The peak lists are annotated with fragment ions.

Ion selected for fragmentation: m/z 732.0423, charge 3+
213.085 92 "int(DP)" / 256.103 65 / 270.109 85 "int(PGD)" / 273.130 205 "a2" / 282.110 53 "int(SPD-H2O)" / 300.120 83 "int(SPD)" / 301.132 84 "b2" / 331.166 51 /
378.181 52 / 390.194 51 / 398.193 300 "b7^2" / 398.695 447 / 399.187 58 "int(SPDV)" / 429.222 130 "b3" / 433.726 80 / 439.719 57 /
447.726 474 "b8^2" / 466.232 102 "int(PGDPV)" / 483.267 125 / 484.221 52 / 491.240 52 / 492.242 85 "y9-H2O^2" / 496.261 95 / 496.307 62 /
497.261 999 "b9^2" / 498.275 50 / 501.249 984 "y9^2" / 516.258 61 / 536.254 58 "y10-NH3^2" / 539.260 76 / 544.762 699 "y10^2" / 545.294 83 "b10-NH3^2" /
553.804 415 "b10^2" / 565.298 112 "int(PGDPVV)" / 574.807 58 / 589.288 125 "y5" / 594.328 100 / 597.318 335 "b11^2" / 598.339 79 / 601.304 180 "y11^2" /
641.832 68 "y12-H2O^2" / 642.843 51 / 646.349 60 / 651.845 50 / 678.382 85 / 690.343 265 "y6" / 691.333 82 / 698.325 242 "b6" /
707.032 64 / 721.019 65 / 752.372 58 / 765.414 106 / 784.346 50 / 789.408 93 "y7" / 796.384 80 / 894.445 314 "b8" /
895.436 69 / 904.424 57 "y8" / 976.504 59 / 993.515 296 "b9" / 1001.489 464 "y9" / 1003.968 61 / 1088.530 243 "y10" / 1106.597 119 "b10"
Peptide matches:
- NWKPGDPVVISPDVTNEQAK (confident, 99%)
Modified residues: none; Formula: C97H152N26O32; Monoisotopic mass: 2193.1066 Da; Precursor error: -0.7 ppm; Explained intensity: 76%; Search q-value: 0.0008; Organism: Cicer arietinum; Measured neutral mass: 2193.105 Da; Cleavage: one end was not made by the enzyme; Order not fixed by the main ion series: N1-W2, P4-D6, N16-K20

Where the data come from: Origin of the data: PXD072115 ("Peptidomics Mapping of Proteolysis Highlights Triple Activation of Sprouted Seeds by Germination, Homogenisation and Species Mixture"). The study examines how germination, homogenisation of sprouts and co-incubation of homogenates from different species enhance proteolysis of seed proteins. Peptides released from chickpea, lentil, mung bean and broccoli were profiled in soaked seeds, sprouted seeds, and homogenised sprouts incubated alone or mixed with other species. Which instrument? timsTOF Pro.